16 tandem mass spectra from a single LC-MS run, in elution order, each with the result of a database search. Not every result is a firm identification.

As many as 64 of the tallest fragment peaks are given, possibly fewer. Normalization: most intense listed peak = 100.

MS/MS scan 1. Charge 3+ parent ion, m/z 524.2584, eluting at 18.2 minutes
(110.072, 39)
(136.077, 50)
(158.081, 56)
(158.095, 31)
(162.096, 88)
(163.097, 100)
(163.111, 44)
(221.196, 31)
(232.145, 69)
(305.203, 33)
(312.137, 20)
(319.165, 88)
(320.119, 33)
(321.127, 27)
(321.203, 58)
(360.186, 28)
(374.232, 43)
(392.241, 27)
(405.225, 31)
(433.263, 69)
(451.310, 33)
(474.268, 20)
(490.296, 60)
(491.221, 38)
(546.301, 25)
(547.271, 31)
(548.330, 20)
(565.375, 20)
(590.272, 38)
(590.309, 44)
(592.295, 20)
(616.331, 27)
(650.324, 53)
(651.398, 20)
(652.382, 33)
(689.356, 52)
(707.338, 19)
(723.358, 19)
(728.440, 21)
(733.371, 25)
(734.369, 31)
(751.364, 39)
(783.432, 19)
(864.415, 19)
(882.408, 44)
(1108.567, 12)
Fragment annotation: y5 at 491.221 | y7 +VV at 689.356 | b1 +(+304.21)-Q at 433.263 | b2 +G at 490.296 | b3 +C(+57.02) at 650.324 | b4 +T at 751.364 | b5 +M at 882.408 | y1-NH3 at 158.095 | b4-H2O at 733.371 | b5-H2O at 864.415
Candidate: (+304.21)-QGC(+57.02)TMVVGSDGR - 85%; something unlisted - 15%
Precursor mass error: -0.8 ppm
Backbone bonds with an ion: 6 of 11
Precursor neutral mass: 1569.753 Da

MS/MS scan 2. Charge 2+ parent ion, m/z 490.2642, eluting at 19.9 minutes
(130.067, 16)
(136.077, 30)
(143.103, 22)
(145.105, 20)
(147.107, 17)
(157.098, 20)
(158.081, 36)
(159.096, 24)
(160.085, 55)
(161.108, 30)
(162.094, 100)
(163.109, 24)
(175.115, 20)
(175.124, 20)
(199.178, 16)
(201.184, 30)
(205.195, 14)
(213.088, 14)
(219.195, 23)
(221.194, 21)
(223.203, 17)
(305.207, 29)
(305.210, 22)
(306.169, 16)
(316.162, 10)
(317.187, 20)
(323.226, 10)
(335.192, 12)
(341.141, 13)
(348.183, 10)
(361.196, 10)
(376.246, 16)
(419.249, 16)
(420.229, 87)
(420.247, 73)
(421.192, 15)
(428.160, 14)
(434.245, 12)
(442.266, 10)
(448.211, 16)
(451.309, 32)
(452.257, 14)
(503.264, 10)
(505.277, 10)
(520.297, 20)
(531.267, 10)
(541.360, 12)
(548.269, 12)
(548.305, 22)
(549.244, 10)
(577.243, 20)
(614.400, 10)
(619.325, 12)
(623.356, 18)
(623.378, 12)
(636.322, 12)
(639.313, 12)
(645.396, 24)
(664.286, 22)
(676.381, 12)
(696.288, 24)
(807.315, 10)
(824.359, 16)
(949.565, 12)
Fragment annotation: nothing assigned
Candidate: not identified
Precursor neutral mass: 978.514 Da

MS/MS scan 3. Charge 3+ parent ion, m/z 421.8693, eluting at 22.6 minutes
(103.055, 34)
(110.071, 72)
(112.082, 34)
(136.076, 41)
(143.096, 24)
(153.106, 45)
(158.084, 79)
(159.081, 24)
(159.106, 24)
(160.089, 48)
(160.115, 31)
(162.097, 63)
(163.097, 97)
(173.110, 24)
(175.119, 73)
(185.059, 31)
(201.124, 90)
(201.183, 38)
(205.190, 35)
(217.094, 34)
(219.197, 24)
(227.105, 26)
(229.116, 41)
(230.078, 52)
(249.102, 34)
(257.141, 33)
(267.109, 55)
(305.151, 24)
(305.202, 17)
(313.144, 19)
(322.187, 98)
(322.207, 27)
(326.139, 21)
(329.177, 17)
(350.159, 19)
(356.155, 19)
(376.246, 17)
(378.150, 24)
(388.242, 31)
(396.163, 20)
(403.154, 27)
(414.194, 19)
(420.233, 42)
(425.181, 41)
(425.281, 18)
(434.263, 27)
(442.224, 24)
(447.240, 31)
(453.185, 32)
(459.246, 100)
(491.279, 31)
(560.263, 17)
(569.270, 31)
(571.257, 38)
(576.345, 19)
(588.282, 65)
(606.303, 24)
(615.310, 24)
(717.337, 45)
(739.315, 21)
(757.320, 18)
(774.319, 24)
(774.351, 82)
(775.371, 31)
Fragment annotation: nothing assigned
Candidate: unknown
Precursor neutral mass: 1262.586 Da

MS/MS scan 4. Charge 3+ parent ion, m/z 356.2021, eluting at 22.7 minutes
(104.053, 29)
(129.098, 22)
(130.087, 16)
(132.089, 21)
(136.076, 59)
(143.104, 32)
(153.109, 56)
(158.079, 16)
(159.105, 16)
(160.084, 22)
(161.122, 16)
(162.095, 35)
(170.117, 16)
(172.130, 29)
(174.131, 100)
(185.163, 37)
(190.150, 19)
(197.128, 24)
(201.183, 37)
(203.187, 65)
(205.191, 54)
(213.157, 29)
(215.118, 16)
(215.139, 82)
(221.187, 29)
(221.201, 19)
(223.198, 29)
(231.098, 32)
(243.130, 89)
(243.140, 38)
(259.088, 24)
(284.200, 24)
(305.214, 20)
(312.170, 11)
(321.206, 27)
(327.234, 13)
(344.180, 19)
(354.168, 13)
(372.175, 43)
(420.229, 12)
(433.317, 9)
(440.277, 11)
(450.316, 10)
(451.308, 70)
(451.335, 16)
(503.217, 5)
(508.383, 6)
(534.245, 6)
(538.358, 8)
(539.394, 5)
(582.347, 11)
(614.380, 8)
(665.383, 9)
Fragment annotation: nothing assigned
Candidate: none found
Precursor neutral mass: 1065.584 Da

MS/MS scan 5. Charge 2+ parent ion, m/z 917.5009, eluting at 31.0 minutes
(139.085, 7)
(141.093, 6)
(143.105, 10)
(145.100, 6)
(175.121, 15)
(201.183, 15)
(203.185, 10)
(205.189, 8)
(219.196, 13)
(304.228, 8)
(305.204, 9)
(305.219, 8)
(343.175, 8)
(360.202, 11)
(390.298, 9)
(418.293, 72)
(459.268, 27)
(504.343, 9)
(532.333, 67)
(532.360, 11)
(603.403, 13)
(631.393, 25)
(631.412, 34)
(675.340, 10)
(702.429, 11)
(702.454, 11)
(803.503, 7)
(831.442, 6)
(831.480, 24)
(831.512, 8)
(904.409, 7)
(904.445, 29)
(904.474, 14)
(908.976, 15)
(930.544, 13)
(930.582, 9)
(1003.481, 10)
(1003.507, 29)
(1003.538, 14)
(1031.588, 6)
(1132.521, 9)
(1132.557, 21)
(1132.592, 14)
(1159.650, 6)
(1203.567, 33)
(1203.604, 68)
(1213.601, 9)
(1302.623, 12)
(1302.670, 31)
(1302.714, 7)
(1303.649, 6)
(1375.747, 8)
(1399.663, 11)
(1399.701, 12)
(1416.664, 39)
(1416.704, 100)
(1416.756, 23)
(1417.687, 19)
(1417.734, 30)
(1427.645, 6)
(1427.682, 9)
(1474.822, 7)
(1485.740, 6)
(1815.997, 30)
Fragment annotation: nothing assigned
Candidate: no peptide assigned
Precursor neutral mass: 1832.987 Da

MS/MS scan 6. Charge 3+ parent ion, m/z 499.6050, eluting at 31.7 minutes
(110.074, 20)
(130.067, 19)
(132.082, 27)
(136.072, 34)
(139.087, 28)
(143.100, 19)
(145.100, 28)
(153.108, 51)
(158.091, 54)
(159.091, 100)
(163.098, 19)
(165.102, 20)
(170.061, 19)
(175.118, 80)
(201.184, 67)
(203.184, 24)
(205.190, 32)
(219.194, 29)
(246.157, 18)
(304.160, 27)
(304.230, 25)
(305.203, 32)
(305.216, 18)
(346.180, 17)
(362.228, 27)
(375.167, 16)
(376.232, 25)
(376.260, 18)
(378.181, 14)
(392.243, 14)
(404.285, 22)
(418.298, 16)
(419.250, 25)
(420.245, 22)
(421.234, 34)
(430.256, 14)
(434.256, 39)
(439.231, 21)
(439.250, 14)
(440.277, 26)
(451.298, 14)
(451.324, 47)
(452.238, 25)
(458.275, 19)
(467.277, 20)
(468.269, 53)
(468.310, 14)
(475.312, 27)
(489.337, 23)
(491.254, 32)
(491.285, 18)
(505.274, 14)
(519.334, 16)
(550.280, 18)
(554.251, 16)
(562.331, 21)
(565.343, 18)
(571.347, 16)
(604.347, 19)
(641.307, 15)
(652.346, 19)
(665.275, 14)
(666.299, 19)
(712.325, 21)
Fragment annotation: nothing assigned
Candidate: none found
Precursor neutral mass: 1495.793 Da

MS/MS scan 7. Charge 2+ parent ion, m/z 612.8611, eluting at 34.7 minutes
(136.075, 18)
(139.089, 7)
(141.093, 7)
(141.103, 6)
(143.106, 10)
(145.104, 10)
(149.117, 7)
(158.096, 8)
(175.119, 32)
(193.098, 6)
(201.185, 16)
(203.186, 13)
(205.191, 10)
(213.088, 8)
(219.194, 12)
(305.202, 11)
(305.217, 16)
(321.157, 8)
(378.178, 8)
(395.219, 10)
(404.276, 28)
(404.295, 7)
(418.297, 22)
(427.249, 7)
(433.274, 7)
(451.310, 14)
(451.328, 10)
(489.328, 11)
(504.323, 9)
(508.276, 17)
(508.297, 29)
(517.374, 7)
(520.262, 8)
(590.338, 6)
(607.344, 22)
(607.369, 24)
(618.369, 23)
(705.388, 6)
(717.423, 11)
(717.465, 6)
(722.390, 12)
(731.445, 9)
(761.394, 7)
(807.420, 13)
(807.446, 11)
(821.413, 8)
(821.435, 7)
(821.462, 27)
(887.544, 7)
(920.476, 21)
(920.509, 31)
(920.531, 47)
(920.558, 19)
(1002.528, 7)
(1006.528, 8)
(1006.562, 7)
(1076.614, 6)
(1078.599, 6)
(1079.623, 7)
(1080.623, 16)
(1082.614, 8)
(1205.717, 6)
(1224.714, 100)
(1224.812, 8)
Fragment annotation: y1 +R at 175.119 | y6 at 722.390 | y7 +V at 821.462 | b1 +(+304.21)-V at 404.276 | b3 +VD at 618.369 | b6 +LVG at 887.544 | y2-NH3 at 321.157 | y3-NH3 at 378.178 | y5-NH3 at 590.338 | precursor at 1224.714 | imm. Y at 136.075
Candidate: (+304.21)-VVDLVGYR - 70%; something unlisted - 30%
Precursor neutral mass: 1223.708 Da

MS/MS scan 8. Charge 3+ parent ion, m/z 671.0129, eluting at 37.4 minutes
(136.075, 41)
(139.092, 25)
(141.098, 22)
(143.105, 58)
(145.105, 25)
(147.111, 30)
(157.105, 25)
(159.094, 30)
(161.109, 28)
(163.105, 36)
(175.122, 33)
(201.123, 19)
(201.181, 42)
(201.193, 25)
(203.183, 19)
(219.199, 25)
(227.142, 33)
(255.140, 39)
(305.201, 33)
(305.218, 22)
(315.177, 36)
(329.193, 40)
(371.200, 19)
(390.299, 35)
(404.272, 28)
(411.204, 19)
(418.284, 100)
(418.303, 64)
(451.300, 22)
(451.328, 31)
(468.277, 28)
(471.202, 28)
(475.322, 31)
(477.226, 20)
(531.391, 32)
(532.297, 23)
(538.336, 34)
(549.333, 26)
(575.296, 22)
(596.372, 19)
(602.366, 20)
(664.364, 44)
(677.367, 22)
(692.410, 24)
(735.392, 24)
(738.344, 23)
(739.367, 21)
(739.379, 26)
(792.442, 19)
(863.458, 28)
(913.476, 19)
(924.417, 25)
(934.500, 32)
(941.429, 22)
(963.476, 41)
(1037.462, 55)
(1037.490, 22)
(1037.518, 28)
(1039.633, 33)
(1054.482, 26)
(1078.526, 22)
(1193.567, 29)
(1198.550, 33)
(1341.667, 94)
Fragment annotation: y1 +R at 175.122 | y4 +VWD at 575.296 | y5 +Y at 738.344 | y7 +PQ at 963.476 | b1 +(+304.21)-I at 418.303 | b2 +M at 549.333 | b3 +D at 664.364 | b5 +QA at 863.458 | b6 +A at 934.500 | a1 at 390.299 | imm. Y at 136.075 | imm. W at 159.094
Candidate: (+304.21)-IMDQAANPQYVWDR - 75%; something unlisted - 25%
Precursor neutral mass: 2010.017 Da

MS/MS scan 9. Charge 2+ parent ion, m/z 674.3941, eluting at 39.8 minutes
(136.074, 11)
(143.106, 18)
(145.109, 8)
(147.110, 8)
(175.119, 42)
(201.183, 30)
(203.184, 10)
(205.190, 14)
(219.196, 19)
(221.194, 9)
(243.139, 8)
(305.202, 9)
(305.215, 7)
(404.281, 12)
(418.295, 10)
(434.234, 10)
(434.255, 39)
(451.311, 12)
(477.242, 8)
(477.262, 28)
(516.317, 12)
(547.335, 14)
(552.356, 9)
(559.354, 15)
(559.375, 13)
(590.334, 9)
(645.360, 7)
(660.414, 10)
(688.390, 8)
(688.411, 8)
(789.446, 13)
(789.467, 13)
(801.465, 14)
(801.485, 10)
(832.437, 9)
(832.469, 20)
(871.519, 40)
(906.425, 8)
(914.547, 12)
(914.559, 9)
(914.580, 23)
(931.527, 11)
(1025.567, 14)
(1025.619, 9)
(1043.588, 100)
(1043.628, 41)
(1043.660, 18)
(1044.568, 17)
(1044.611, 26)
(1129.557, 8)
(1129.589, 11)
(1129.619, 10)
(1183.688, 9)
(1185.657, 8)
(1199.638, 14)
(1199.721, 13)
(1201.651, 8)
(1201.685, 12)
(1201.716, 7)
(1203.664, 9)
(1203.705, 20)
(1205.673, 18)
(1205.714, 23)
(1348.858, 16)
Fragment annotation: y1 +R at 175.119 | y4 +VLE at 516.317 | y5 +E at 645.360 | y7 +II at 871.519 | b2 +(+304.21)-GD at 477.262 | b3 +I at 590.334 | b5 +IE at 832.469 | b6 +V at 931.527 | b7 +L at 1044.611
Candidate: (+304.21)-GDIIEVLER - 90%
Precursor mass error: +1.8 ppm
Backbone bonds with an ion: 7 of 8
Precursor neutral mass: 1346.774 Da

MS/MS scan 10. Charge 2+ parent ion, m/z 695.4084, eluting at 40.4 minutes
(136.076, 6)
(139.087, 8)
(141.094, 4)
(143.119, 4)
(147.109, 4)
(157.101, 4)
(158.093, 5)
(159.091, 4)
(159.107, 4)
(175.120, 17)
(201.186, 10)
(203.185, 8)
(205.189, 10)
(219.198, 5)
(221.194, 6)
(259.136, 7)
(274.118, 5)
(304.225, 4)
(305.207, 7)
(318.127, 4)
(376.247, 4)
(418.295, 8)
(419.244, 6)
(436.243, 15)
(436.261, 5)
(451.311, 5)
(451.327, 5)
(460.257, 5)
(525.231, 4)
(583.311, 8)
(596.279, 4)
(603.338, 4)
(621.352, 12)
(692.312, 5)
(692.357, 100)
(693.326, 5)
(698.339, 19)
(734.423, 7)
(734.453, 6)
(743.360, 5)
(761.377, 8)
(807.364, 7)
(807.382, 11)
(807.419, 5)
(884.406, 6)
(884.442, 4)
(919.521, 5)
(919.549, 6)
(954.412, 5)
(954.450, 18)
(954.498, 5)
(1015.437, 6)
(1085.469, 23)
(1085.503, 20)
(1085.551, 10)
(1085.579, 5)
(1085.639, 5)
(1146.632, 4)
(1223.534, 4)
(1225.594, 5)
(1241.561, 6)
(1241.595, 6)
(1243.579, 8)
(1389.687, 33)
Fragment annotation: nothing assigned
Candidate: unknown
Precursor neutral mass: 1388.802 Da

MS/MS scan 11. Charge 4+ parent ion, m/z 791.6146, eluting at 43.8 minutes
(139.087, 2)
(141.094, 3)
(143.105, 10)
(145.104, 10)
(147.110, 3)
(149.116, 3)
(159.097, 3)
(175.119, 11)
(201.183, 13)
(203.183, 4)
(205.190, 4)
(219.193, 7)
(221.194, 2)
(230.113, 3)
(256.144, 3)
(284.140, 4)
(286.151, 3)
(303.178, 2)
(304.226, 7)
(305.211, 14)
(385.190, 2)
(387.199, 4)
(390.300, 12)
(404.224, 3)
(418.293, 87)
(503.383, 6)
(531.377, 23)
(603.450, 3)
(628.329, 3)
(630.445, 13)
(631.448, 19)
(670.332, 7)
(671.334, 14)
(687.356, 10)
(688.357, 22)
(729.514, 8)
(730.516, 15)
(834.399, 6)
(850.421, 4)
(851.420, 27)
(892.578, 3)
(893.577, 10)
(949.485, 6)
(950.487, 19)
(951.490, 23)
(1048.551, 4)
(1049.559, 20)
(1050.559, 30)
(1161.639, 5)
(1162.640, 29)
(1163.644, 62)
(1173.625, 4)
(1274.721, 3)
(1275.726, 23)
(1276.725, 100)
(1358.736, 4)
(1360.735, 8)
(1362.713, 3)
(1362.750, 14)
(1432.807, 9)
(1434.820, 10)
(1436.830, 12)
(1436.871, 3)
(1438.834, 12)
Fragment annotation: nothing assigned
Candidate: unknown
Precursor neutral mass: 3162.429 Da

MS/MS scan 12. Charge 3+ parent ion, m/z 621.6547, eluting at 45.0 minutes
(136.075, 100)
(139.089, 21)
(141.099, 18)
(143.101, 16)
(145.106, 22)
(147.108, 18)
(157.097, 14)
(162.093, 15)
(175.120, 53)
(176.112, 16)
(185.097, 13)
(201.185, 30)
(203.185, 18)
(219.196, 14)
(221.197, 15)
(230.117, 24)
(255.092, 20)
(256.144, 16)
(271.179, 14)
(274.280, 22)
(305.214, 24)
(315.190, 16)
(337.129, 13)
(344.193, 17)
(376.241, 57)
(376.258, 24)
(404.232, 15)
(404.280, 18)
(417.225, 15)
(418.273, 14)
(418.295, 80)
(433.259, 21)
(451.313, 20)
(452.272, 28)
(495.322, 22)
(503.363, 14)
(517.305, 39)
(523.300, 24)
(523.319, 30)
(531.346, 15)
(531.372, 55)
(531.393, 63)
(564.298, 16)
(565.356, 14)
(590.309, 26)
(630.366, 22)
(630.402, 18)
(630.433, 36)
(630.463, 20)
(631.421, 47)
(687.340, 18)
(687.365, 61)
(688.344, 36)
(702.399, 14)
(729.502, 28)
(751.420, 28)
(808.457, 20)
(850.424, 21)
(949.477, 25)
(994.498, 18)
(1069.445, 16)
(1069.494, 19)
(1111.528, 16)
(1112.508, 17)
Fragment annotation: nothing assigned
Candidate: no peptide assigned
Precursor neutral mass: 1861.942 Da

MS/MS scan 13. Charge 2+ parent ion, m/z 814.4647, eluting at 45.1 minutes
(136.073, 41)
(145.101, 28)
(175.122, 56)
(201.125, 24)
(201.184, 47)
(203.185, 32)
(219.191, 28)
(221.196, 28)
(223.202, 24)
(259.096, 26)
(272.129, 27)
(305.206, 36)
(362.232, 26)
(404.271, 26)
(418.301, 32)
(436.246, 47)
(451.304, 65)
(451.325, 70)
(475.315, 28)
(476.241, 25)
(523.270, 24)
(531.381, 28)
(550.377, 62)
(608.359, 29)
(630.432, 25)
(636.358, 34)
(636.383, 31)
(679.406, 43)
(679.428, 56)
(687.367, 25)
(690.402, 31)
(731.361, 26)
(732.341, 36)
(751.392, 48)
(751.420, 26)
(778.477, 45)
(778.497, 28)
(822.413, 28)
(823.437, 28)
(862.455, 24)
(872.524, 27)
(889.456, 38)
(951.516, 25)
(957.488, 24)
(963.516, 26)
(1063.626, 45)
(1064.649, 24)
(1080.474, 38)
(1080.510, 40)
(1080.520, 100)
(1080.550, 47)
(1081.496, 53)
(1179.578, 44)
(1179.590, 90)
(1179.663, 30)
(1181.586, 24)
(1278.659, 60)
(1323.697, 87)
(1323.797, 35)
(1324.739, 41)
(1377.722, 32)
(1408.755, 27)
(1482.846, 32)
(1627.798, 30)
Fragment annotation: nothing assigned
Candidate: none found
Precursor neutral mass: 1626.915 Da

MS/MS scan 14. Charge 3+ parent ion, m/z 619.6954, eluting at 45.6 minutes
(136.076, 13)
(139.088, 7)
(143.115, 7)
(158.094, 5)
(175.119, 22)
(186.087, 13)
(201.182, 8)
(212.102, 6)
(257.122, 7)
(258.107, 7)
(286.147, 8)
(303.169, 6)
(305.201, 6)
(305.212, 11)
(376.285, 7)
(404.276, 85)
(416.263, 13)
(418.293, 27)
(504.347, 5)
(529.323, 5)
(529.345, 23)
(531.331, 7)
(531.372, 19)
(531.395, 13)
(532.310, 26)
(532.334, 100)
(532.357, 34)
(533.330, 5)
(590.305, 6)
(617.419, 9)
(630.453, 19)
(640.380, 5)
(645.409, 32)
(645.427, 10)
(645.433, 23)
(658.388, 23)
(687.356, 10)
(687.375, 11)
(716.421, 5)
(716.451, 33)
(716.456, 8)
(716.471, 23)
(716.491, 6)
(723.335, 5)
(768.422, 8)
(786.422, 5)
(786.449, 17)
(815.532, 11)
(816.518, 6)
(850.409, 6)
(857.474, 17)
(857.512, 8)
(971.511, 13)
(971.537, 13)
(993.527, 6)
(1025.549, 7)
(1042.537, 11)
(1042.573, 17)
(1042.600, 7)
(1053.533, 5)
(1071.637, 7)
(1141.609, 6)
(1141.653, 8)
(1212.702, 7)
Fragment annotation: y1 +R at 175.119 | y7 at 687.375 | y8 +V at 786.449 | y9 +A at 857.474 | b2 +(+304.21)-AR at 532.357 | b8 at 1071.637 | y1-NH3 at 158.094 | y8-H2O at 768.422 | a2 at 504.347 | whole tag at 305.212
Candidate: (+304.21)-ARRSGAPAVISASGPR - 60%; (+304.21)-LARQQVPRVC(+57.02)AVR - 5%; something unlisted - 35%
The fragments do not clearly separate these candidates.
Precursor neutral mass: 1856.064 Da

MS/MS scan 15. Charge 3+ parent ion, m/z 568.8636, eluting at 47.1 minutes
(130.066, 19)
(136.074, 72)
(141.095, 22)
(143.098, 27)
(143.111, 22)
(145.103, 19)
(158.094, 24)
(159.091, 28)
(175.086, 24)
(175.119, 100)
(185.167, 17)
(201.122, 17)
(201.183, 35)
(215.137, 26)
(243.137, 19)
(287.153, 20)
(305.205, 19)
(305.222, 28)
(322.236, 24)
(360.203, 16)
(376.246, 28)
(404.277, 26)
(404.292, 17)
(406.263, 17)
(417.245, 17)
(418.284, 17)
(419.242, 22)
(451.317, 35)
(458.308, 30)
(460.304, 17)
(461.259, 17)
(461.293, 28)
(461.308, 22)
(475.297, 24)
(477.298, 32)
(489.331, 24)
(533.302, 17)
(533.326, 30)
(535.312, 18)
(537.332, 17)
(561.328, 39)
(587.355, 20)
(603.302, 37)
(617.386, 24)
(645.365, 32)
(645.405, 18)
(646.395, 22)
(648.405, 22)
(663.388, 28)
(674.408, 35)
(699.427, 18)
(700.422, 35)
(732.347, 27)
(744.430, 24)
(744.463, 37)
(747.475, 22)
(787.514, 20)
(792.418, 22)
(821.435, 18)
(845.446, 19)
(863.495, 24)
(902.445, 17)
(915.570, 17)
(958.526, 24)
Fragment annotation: nothing assigned
Candidate: no reliable match
Precursor neutral mass: 1703.569 Da

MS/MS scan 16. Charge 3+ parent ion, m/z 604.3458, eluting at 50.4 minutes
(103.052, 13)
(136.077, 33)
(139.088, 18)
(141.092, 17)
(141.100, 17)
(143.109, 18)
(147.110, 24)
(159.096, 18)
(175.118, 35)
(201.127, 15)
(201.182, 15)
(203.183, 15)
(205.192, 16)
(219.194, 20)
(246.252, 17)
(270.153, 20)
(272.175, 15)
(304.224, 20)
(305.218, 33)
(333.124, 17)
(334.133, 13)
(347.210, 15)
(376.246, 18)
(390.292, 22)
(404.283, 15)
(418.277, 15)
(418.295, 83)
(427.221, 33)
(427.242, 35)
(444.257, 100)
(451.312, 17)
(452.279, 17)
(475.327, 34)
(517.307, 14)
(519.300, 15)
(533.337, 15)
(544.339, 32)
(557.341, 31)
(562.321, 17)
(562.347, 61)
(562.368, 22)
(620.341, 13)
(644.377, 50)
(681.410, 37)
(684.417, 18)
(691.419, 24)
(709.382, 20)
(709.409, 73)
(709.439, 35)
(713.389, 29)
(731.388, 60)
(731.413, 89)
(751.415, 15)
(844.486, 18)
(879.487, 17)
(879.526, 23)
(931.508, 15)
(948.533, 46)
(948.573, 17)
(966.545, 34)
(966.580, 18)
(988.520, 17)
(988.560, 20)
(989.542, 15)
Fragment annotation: nothing assigned
Candidate: no peptide assigned
Precursor neutral mass: 1810.016 Da

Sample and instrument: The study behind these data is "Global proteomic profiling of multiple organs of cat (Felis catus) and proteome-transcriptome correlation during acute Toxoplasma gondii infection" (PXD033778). Species: Felis catus. Experimental condition: time: 7 days post-infection. Protein cleavage by trypsin. What were the spectra measured on? TripleTOF 5600.